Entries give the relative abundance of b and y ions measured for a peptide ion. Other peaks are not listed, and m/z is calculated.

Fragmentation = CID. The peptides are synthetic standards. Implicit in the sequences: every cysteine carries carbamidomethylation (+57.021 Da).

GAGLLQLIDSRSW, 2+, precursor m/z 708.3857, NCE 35
[205.097,2] <y(1)>,
[292.129,24] <y(2)>,
[299.171,11] <b(4)>,
[382.190,5] <y(6)^2>,
[412.255,22] <b(5)>,
[448.230,20] <y(3)>,
[502.762,1] <y(8)^2>,
[535.262,47] <y(4)>,
[540.314,16] <b(6)>,
[559.304,6] <y(9)^2>,
[562.825,23] <b(11)^2>,
[606.341,60] <b(12)^2>,
[615.846,3] <y(10)^2>,
[644.356,5] <y(11)^2>,
[650.289,93] <y(5)>,
[653.398,40] <b(7)>,
[679.875,2] <y(12)^2>,
[763.373,100] <y(6)>,
[766.482,52] <b(8)>,
[876.457,67] <y(7)>,
[881.509,29] <b(9)>,
[968.541,11] <b(10)>,
[1004.516,65] <y(8)>,
[1117.600,36] <y(9)>,
[1124.642,67] <b(11)>,
[1211.674,17] <b(12)>,
[1287.706,1] <y(11)>

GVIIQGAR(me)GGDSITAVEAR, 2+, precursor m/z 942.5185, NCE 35
[375.199,1] <y(3)>,
[383.265,1] <b(4)>,
[474.267,2] <y(4)>,
[511.324,1] <b(5)>,
[545.304,3] <y(5)>,
[563.304,1] <b(12)^2>,
[568.345,1] <b(6)>,
[623.331,2] <y(12)^2>,
[639.382,2] <b(7)>,
[646.352,6] <y(6)>,
[670.370,2] <b(14)^2>,
[687.360,3] <y(14)^2>,
[755.423,1] <b(16)^2>,
[759.436,2] <y(7)>,
[807.932,2] <y(16)^2>,
[809.499,7] <b(8)>,
[819.944,1] <b(17)^2>,
[846.468,96] <y(8)>,
[855.463,1] <b(18)^2>,
[864.474,1] <y(17)^2>,
[866.521,1] <b(9)>,
[914.008,1] <y(18)^2>,
[923.542,3] <b(10)>,
[961.495,2] <y(9)>,
[1018.516,4] <y(10)>,
[1038.569,100] <b(11)>,
[1075.538,27] <y(11)>,
[1125.601,2] <b(12)>,
[1238.685,6] <b(13)>,
[1339.733,4] <b(14)>,
[1410.770,5] <b(15)>,
[1509.838,7] <b(16)>,
[1638.881,30] <b(17)>,
[1709.918,7] <b(18)>,
[1727.940,2] <y(17)>

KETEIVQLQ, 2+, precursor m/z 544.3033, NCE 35
[258.145,3] <b(2)>,
[260.160,46] <y(2)>,
[350.697,1] <b(6)^2>,
[359.193,4] <b(3)>,
[388.219,61] <y(3)>,
[414.727,4] <b(7)^2>,
[471.269,16] <b(8)^2>,
[487.287,82] <y(4)>,
[488.235,32] <b(4)>,
[600.372,12] <y(5)>,
[601.319,95] <b(5)>,
[700.388,100] <b(6)>,
[729.414,4] <y(6)>,
[828.446,66] <b(7)>,
[830.462,4] <y(7)>,
[941.530,73] <b(8)>

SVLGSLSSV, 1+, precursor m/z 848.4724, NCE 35
[292.150,2] <y(3)>,
[357.213,3] <b(4)>,
[405.234,4] <y(4)>,
[444.245,7] <b(5)>,
[492.266,4] <y(5)>,
[549.288,21] <y(6)>,
[557.329,42] <b(6)>,
[644.361,48] <b(7)>,
[662.372,100] <y(7)>,
[731.393,42] <b(8)>,
[761.440,1] <y(8)>

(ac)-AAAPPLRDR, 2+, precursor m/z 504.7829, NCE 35
[175.119,43] <y(1)>,
[185.092,36] <b(2)>,
[256.129,17] <b(3)>,
[290.146,5] <y(2)>,
[328.696,7] <y(5)^2>,
[353.182,2] <b(4)>,
[360.214,6] <b(7)^2>,
[377.222,100] <y(6)^2>,
[412.741,26] <y(7)^2>,
[417.727,2] <b(8)^2>,
[446.247,3] <y(3)>,
[448.259,16] <y(8)^2>,
[450.235,2] <b(5)>,
[559.331,3] <y(4)>,
[656.384,11] <y(5)>,
[719.420,6] <b(7)>,
[753.437,31] <y(6)>,
[824.474,2] <y(7)>,
[834.447,93] <b(8)>

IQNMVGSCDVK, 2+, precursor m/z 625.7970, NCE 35
[242.150,19] <b(2)>,
[246.181,6] <y(2)>,
[356.193,13] <b(3)>,
[361.208,2] <y(3)>,
[487.233,15] <b(4)>,
[521.239,6] <y(4)>,
[569.255,21] <y(10)^2>,
[586.302,26] <b(5)>,
[608.271,28] <y(5)>,
[643.323,2] <b(6)>,
[665.292,90] <y(6)>,
[730.355,2] <b(7)>,
[764.361,56] <y(7)>,
[895.401,18] <y(8)>,
[1005.413,10] <b(9)>,
[1009.444,100] <y(9)>,
[1104.481,6] <b(10)>

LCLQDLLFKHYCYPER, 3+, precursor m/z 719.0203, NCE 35
[274.122,9] <b(2)>,
[387.206,3] <b(3)>,
[401.214,2] <y(3)>,
[444.189,2] <y(6)^2>,
[512.719,6] <y(7)^2>,
[515.265,4] <b(4)>,
[564.278,4] <y(4)>,
[566.315,1] <b(9)^2>,
[576.766,5] <y(8)^2>,
[630.292,5] <b(5)>,
[634.845,4] <b(10)^2>,
[650.301,10] <y(9)^2>,
[706.843,14] <y(10)^2>,
[724.308,4] <y(5)>,
[743.376,2] <b(6)>,
[763.385,18] <y(11)^2>,
[796.392,3] <b(12)^2>,
[820.898,22] <y(12)^2>,
[856.460,2] <b(7)>,
[877.923,5] <b(13)^2>,
[884.927,27] <y(13)^2>,
[887.372,9] <y(6)>,
[926.450,1] <b(14)^2>,
[941.469,100] <y(14)^2>,
[990.971,12] <b(15)^2>,
[1003.528,2] <b(8)>,
[1021.485,6] <y(15)^2>,
[1024.431,7] <y(7)>,
[1152.526,2] <y(8)>,
[1299.594,1] <y(9)>

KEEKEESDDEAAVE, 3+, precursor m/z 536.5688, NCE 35
[247.129,2] <y(2)>,
[488.217,9] <b(8)^2>,
[645.770,1] <b(11)^2>,
[681.289,17] <b(12)^2>,
[730.823,100] <b(13)^2>